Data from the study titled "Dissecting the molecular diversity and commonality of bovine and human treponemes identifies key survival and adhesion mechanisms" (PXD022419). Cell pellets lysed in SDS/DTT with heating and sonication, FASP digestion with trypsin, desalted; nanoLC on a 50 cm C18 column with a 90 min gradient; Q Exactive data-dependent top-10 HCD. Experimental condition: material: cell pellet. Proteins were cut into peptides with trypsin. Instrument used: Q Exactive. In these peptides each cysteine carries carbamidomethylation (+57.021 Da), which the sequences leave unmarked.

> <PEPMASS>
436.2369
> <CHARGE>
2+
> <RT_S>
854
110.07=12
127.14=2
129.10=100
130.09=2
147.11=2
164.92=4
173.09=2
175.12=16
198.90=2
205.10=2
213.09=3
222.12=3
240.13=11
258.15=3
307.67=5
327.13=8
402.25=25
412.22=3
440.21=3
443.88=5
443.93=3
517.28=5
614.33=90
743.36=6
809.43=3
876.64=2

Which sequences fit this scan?
#1 KEPDNIR (99%)

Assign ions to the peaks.
175.12 is y1 | 402.25 is y3 | 517.28 is y4 | 614.33 is y5 | 307.67 is y5++ | 743.36 is y6 | 258.15 is b2 | 240.13 is b2-H2O | 213.09 is int. PD | 327.13 is int. PDN | 440.21 is int. PDNI